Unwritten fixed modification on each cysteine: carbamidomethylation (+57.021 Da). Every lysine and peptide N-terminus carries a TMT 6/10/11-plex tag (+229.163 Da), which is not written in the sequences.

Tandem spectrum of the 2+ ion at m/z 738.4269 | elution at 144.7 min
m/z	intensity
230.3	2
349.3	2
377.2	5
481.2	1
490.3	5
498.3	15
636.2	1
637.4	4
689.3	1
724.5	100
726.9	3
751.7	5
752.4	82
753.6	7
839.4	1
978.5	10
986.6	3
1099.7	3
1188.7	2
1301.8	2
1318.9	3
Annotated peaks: 498.3 = y4; 724.5 = y6 +PE; 839.4 = y7 +D; 986.6 = y8 +F; 1099.7 = y9 +L; 377.2 = b1 +F; 490.3 = b2 +L; 637.4 = b3 +F; 752.4 = b4 +D; 978.5 = b6 +PE; 1188.7 = b8 +PI; 1301.8 = b9 +L; 349.3 = a1; 753.6 = b4 iso1
Proposed peptide: FLFDPEPILR
Match confidence: 99%
Lower-ranked matches: none close
PTMs: only the fixed ones
Molecular formula: C69[13C]4H111N14[15N]O17
Error: +0.4 ppm
Intensity explained: 94%
Protein: Calponin-homology (CH) domain-containing protein (PAPYR_3192, A0ABQ8UUY8)
Protein's organism: Paratrimastix pyriformis
Precursor neutral mass: 1474.839 Da
Order not shown by the fragments: P5-E6, P7-I8

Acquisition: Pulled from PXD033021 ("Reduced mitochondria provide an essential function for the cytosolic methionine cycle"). Species sampled: Paratrimastix pyriformis. Experimental condition: material: cells; tmt channels: differential centrifugation subcellular fractions (LOPIT). Proteins were proteolysed with trypsin. Instrument and fragmentation method: Orbitrap Fusion, CID. Fragment masses are of low resolution, good to about 0.5 m/z.